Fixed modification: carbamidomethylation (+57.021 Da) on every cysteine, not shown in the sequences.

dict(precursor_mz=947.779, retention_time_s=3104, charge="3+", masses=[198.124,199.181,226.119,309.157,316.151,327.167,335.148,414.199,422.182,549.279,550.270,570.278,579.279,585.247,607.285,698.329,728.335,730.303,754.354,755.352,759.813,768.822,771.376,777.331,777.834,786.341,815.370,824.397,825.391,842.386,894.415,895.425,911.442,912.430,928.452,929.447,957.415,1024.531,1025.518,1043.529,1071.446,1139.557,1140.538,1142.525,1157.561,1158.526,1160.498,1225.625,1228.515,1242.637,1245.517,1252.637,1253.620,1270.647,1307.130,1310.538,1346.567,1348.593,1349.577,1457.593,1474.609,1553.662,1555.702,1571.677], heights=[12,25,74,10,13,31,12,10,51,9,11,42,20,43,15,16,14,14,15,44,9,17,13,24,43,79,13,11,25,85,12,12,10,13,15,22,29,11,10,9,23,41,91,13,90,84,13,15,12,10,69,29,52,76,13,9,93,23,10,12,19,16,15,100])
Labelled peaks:
y2 +CR: 335.148
y3 +S: 422.182
y4 +Y: 585.247
y5 +L: 698.329
y6 +G: 755.352
y7 +S: 842.386
y8 +D: 957.415
y9 +N: 1071.446
y11 +SS: 1245.517
y12 +T: 1346.567
y13 +Q: 1474.609
y14 +P: 1571.677
y14++: 786.341
b7: 771.376
b9 +AS: 929.447
b11 +LD: 1157.561
b11++: 579.279
b12 +I: 1270.647
y13-NH3: 1457.593
y14-H2O: 1553.662
y14-H2O++: 777.331
y14-NH3++: 777.834
b5-H2O: 549.279
b5-NH3: 550.270
b6-NH3: 607.285
b7-NH3: 754.354
b8-H2O: 824.397
b8-NH3: 825.391
b9-H2O: 911.442
b9-NH3: 912.430
b10-H2O: 1024.531
b10-NH3: 1025.518
b11-H2O: 1139.557
b11-NH3: 1140.538
b11-H2O++: 570.278
b12-H2O: 1252.637
b12-NH3: 1253.620
internal-PQ-CO: 198.124
internal-PQ: 226.119
internal-PQT-H2O: 309.157
internal-SLD: 316.151
internal-PQT: 327.167
internal-PQTS: 414.199
Best hit: QTLSHGFASLDIPQTSSNDSGLYSCR
Confidence: 0.99
Modified residues: only the fixed ones; Formula: C119H185N35O44S; Monoisotopic mass: 2840.3035 Da; Share of listed intensity explained: 81%

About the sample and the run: Peptides were produced with trypsin as the protease. Note that fragmentation was by HCD.